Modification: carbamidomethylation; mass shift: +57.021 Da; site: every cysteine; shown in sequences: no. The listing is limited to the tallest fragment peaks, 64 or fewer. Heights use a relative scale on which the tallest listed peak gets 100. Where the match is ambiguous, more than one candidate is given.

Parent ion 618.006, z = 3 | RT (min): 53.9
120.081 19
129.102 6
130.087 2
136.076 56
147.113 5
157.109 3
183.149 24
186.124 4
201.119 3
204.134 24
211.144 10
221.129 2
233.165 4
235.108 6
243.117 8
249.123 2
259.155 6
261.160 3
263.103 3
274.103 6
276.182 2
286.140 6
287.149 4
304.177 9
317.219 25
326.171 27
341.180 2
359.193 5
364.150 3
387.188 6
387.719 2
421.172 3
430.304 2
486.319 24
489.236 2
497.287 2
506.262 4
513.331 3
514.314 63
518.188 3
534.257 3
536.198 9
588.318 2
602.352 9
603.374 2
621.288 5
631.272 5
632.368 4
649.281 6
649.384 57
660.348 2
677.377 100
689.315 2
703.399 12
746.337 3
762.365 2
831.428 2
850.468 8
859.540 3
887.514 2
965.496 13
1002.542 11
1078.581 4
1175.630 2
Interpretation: RFPLYPLDFTDGIIGK
ID confidence: very high, 99%
Close rivals: none in contention
Chemical formula: C89H134N20O23 | Intensity explained: 88% | Backbone bonds with an ion: 13 of 15 | Residues whose order the peaks leave open: R1-F2, D11-G12
Matched peaks:
| m/z | ion |
|---|---|
| 120.08 | immonium F |
| 129.10 | y(1)-H2O |
| 130.09 | y(1)-NH3 |
| 136.08 | immonium Y |
| 147.11 | y(1) |
| 183.15 | int. PL-CO |
| 186.12 | y(2)-H2O |
| 201.12 | b(3) 2+ |
| 204.13 | y(2) |
| 211.14 | int. PL |
| 221.13 | int. FT-CO |
| 235.11 | int. DF-CO |
| 249.12 | int. FT |
| 263.10 | int. DF |
| 274.10 | int. TDG |
| 276.18 | a(2) |
| 286.14 | int. DGI |
| 287.15 | b(2)-NH3 |
| 304.18 | b(2) |
| 317.22 | y(3) |
| 326.17 | int. PLD |
| 364.15 | int. DFT |
| 387.19 | int. TDGI |
| 387.72 | b(6) 2+ |
| 421.17 | int. FTDG |
| 430.30 | y(4) |
| 486.32 | a(4) |
| 489.24 | int. YPLD |
| 497.29 | b(4)-NH3 |
| 514.31 | b(4) |
| 588.32 | y(11) 2+ |
| 602.35 | y(6) |
| 649.38 | a(5) |
| 660.35 | b(5)-NH3 |
| 677.38 | b(5) |
| 689.32 | int. PLDFTD |
| 703.40 | y(7) |
| 850.47 | y(8) |
| 887.51 | b(7) |
| 965.50 | y(9) |
| 1002.54 | b(8) |
| 1078.58 | y(10) |
| 1175.63 | y(11) |

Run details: Sample conditions: run type: standard. Fragmentation technique: HCD. These are synthetic peptides, not a digest.